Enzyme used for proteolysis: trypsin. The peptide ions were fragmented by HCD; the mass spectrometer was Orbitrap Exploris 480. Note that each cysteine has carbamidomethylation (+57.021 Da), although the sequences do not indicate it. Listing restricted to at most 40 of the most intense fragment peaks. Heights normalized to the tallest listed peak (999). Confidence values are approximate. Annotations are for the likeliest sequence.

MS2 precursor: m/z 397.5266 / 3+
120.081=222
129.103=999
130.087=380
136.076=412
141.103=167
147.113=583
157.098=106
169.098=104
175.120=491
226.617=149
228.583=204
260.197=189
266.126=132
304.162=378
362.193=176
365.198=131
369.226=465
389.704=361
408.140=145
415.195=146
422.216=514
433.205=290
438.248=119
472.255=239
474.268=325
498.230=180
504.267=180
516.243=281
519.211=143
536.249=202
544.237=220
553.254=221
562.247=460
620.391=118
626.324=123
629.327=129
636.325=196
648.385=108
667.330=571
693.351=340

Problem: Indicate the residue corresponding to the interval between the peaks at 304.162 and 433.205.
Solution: The step is 129.043; glutamate (E) has residue mass 129.043 and matches it.

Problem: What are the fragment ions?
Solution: 175.120 is y1; 304.162 is y2; 433.205 is y3; 562.247 is y4; 415.195 is b3; 516.243 is b4; 629.327 is b5; 544.237 is y4-H2O; 498.230 is b4-H2O

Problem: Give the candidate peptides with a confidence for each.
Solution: ERETLEEER
Reliability: very strong, 99%
Next best: none found

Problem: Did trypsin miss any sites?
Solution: 1 left uncut: after R2.

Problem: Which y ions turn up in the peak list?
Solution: y1, y2, y3 and y4.

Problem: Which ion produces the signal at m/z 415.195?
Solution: It is b3 at m/z 415.195: the first 3 residues (ERE), charge 1+.